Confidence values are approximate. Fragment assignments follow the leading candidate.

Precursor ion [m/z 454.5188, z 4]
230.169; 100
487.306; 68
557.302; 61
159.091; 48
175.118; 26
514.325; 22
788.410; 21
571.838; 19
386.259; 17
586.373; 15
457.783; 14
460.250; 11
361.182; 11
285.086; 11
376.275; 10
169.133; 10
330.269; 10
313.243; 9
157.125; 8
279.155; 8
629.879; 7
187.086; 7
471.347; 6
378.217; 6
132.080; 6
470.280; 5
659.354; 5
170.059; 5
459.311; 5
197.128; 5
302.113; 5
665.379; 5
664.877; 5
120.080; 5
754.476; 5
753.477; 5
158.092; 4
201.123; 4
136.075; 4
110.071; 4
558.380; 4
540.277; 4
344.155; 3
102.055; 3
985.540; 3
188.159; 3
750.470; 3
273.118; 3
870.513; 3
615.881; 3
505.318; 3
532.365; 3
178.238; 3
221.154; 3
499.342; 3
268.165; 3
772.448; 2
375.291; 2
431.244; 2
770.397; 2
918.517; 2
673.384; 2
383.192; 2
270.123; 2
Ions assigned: y1 +R 175.118, y3 +AD 361.182, y4 +V 460.250, y5 +P 557.302, y5 2+ 279.155, y6 2+ +K[+229.1629] 457.783, y7 2+ +L 514.325, y8 2+ +D 571.838, y9 2+ +W 664.877, b2 +K[+229.1629]E 487.306, b3 +W 673.384, b4 +D 788.410, b6 2+ +LK[+229.1629] 629.879, y1-NH3 158.092, y2-NH3 273.118, y3-NH3 344.155, y5-NH3 540.277, y7-H2O 2+ 505.318, b2-NH3 470.280, b4-H2O 770.397, a1 330.269, a2 459.311, PV-CO internal 169.133, PV internal 197.128, PVA internal 268.165, WD internal 302.113, PVAD internal 383.192, LK[+229.1629] internal 471.347, DLK[+229.1629] internal 586.373, WDLK[+229.1629] internal 772.448, Imm-E 102.055, Imm-W 159.091, intact tag 230.169, y9 2+ iso1 665.379
Interpretation: K[+229.1629]EWDLK[+229.1629]PVADR, probability 98%
Modifications: a TMT 6/10/11-plex tag on K1 and a TMT 6/10/11-plex tag on K6 | Source protein: Multifunctional fusion protein (ALDH4A1, A0ABI7YPM2) | Residues: 114-124 | Order not shown by the fragments: K1-E2, A9-D10

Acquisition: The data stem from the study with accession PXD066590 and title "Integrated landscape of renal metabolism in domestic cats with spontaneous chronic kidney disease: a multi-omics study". Source organism: Felis catus. The study profiles metabolic reprogramming in the kidneys of domestic cats with spontaneous chronic kidney disease, comparing healthy controls, early-stage (IRIS 1/2) and late-stage (IRIS 3/4) CKD. Renal cortex and medulla proteomes were measured with TMT 6-plex multiplexing, with pooled reference channels in every set, alongside serum metabolomics and tissue RNA-seq. Digested with trypsin. Measured on Orbitrap Fusion Lumos.